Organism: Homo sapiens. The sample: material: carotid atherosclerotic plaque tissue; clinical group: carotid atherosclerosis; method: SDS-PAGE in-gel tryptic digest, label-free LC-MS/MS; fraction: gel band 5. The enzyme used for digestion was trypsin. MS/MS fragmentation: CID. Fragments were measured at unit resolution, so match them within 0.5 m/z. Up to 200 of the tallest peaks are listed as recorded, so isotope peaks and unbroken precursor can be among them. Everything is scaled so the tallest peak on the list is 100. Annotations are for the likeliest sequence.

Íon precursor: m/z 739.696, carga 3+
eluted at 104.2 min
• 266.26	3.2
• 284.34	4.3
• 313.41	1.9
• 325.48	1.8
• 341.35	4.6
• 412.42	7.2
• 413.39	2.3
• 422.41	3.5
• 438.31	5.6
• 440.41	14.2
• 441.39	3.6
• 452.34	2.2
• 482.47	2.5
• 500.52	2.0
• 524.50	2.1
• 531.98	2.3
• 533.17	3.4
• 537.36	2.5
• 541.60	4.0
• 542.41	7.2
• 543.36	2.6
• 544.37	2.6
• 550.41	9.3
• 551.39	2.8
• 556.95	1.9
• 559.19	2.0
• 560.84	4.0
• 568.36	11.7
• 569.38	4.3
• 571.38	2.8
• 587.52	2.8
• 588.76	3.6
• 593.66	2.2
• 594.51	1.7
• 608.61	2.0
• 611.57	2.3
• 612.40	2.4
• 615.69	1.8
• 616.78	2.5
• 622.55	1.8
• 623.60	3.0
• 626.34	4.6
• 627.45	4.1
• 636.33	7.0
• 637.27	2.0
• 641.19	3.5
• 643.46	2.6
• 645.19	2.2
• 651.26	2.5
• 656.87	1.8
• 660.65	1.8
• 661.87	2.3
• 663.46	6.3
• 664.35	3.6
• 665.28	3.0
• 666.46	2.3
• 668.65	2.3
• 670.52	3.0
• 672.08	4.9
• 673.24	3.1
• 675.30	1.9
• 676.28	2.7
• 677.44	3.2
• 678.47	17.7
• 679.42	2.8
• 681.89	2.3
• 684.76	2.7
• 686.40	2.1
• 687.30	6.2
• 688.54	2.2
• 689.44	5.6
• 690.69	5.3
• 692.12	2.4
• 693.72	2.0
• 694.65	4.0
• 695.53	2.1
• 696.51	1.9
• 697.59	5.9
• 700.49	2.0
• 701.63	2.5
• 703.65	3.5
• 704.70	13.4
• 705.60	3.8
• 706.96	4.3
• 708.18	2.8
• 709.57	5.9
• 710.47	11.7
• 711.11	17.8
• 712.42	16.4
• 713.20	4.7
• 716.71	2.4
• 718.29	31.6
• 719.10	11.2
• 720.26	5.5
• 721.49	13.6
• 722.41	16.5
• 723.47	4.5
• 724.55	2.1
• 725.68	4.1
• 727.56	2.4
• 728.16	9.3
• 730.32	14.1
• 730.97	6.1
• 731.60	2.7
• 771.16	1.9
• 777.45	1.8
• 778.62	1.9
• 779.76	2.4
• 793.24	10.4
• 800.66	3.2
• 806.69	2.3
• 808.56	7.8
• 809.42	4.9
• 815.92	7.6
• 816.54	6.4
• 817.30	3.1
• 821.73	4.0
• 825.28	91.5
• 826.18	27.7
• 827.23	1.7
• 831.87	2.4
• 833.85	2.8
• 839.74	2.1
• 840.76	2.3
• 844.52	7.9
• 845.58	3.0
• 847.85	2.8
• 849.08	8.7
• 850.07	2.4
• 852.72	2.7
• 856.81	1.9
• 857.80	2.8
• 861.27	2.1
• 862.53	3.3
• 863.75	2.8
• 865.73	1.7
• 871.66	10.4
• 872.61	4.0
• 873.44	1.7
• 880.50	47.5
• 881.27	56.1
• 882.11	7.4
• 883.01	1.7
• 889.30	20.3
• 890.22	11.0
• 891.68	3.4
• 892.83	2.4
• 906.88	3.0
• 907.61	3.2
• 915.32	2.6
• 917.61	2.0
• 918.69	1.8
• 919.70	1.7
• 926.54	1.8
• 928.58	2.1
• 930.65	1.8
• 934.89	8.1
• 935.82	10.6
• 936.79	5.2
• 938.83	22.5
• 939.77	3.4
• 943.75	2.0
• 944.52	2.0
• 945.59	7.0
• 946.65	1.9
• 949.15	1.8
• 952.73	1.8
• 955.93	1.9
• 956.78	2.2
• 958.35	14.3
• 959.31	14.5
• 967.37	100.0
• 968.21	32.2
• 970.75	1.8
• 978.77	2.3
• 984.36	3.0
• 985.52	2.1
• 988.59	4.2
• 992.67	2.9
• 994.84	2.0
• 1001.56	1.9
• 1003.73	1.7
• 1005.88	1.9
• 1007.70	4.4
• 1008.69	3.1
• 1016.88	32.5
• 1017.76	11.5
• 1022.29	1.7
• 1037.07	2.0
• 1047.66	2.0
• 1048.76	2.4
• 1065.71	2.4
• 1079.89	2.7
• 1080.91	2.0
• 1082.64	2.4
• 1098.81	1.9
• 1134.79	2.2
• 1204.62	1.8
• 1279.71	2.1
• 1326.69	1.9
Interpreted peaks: 537.36 = y5, 825.28 = y14++, 889.30 = y15++, 938.83 = y16++, 967.37 = y17++, 1016.88 = y18++, 440.41 = b5, 880.50 = y15-H2O++, 550.41 = b6-H2O, 568.36 = b6 or b11++, 678.47 = b13-H2O++ or y18+++, 441.39 = b5 13C, 551.39 = b6-H2O 13C
What it could be:
1) SPVGVQPILN[+0.9840]EHTFC[+57.0215]VGM[+15.9949]SK (prob. 0.90)
Modified residues: deamidation on N10, carbamidomethylation on C15 and oxidation on M18 | Chemical formula: C96H153N25O31S2 | Monoisotopic mass: 2216.0606 Da | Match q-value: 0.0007 | Source protein: Haptoglobin-related protein (HPR, P00739) | Species: Homo sapiens | Neutral mass: 2216.066 Da | Order not fixed by the main ion series: S1-P2, P7-C15, V16-K20